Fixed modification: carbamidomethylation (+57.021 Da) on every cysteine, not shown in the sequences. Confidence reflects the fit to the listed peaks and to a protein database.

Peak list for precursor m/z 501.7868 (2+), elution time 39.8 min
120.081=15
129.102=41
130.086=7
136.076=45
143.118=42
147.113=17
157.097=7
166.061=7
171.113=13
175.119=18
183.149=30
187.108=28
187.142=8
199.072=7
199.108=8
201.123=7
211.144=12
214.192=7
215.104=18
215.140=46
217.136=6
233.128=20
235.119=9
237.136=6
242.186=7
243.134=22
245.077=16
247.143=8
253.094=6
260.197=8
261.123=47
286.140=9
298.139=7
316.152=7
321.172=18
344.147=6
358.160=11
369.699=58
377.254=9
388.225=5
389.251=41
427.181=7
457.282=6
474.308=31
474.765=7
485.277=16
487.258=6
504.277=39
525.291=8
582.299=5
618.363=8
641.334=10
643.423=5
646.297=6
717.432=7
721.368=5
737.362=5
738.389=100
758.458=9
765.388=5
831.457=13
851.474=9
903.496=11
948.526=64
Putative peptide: VGEVAIVGMK (90%)
Error: +1.1 ppm | Matched intensity: 14% | Bonds covered: 5 of 9 | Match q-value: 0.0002 | Neutral mass: 1001.559 Da | Order taken from the database: A5-M9
Peak assignments:
120.081=15 (n/a)
129.102=41 (a2)
130.086=7 (y1-NH3)
136.076=45 (n/a)
143.118=42 (n/a)
147.113=17 (y1)
157.097=7 (b2)
166.061=7 (n/a)
171.113=13 (n/a)
175.119=18 (n/a)
183.149=30 (n/a)
187.108=28 (n/a)
187.142=8 (n/a)
199.072=7 (n/a)
199.108=8 (n/a)
201.123=7 (n/a)
211.144=12 (n/a)
214.192=7 (n/a)
215.104=18 (n/a)
215.140=46 (n/a)
217.136=6 (n/a)
233.128=20 (n/a)
235.119=9 (n/a)
237.136=6 (n/a)
242.186=7 (n/a)
243.134=22 (n/a)
245.077=16 (n/a)
247.143=8 (n/a)
253.094=6 (n/a)
260.197=8 (n/a)
261.123=47 (y2-NH3)
286.140=9 (b3)
298.139=7 (n/a)
316.152=7 (n/a)
321.172=18 (n/a)
344.147=6 (n/a)
358.160=11 (n/a)
369.699=58 (n/a)
377.254=9 (n/a)
388.225=5 (n/a)
389.251=41 (n/a)
427.181=7 (n/a)
457.282=6 (n/a)
474.308=31 (n/a)
474.765=7 (n/a)
485.277=16 (n/a)
487.258=6 (n/a)
504.277=39 (n/a)
525.291=8 (n/a)
582.299=5 (n/a)
618.363=8 (y6)
641.334=10 (n/a)
643.423=5 (n/a)
646.297=6 (n/a)
717.432=7 (y7)
721.368=5 (n/a)
737.362=5 (n/a)
738.389=100 (n/a)
758.458=9 (n/a)
765.388=5 (n/a)
831.457=13 (n/a)
851.474=9 (n/a)
903.496=11 (y9)
948.526=64 (n/a)
Probably mixed in: IEDVTPIPHDTIR [z=3] - y1 = 175.119, b2 = 243.134, b3 = 358.160, y3 = 389.251, y4 = 504.277, y5 = 641.334, y6 = 738.389, y7 = 851.474, y8 = 948.526

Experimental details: Experimental condition: organism: Metallosphaera javensis; material: whole cells; treatment: none (host monoculture). For digestion, trypsin was used. The instrument was Orbitrap Exploris 480, and the fragmentation method was HCD.